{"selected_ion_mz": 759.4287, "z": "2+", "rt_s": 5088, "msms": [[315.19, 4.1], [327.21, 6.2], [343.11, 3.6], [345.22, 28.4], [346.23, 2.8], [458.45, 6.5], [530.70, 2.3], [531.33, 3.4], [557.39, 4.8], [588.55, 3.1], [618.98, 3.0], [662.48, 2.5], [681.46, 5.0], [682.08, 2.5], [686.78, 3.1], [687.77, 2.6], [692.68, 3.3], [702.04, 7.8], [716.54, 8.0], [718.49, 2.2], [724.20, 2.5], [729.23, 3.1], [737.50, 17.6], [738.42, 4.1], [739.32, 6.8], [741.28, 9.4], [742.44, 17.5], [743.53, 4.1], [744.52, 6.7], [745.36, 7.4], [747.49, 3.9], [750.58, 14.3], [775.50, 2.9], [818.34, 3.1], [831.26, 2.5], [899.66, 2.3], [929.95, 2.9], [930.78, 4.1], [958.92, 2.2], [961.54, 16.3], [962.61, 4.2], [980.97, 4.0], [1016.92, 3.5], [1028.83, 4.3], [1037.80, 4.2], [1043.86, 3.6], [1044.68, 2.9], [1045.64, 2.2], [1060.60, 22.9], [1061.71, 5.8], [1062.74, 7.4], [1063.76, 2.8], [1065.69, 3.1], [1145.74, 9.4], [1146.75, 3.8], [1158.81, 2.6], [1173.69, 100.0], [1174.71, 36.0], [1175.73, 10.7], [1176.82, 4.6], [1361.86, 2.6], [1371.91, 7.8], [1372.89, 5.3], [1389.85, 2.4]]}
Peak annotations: 345.22 y3, 458.45 y4, 557.39 y5, 899.66 y8, 1062.74 y9, 1175.73 y10, 1361.86 y11, 681.46 y11(2+), 775.50 b5, 961.54 b7, 1060.60 b8, 1173.69 b9, 1371.91 b11, 327.21 y3-18, 315.19 a2, 747.49 a5, 1145.74 a9, 750.58 p-18(2+), 962.61 b7 isotope, 1061.71 b8 isotope, 1063.76 y9 isotope, 1174.71 b9 isotope, 1176.82 y10 isotope, 1372.89 b11 isotope
Match: [+57.0215]-VWIYRGEVLPTK [fairly high, 90%]
Modifications: carbamidomethylation on the N-terminus
Formula: C72H112N18O18
Calculated mass: 1516.8402 Da
Error: +1.7 ppm
Share of listed intensity explained: 63%
Backbone bonds with an ion: 9 of 11
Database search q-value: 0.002
From protein: Small ribosomal subunit protein uS3 (rpsC, P21465)
Protein positions: 199-210
Measured neutral mass: 1516.843 Da

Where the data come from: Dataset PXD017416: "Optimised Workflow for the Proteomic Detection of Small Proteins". Species: Bacillus subtilis subsp. subtilis str. 168. The sample: strain: 168 trp+; material: cells; extract: Lys-C digest; method: LTQ Orbitrap Elite, CID. MS/MS fragmentation: CID. Fragment tolerance: 0.5 m/z.